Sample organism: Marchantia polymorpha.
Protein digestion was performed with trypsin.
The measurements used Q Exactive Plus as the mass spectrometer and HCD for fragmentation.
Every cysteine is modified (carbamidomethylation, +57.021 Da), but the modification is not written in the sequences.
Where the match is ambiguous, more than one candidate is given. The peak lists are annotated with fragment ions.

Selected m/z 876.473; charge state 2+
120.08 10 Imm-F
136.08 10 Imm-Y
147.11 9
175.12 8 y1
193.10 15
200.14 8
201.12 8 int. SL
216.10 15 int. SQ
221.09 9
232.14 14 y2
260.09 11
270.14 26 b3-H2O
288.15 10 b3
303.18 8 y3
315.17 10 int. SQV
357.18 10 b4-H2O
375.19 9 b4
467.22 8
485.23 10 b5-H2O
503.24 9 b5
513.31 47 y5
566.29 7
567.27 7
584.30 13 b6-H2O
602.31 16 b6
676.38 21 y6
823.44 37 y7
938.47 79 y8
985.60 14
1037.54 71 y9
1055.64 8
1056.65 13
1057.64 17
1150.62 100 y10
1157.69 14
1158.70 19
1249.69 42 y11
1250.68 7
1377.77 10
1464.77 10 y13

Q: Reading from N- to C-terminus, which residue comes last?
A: It is arginine (R).

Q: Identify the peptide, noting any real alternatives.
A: SSLSQVLVDFYPLAGR
Estimated probability: 99%
Also possible: none in contention

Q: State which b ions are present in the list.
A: b3, b4, b5 and b6.

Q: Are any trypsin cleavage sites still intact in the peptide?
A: Zero missed sites.

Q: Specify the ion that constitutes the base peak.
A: You are looking at y10 at m/z 1150.62, which corresponds to the last 10 residues (LVDFYPLAGR), charge 1+.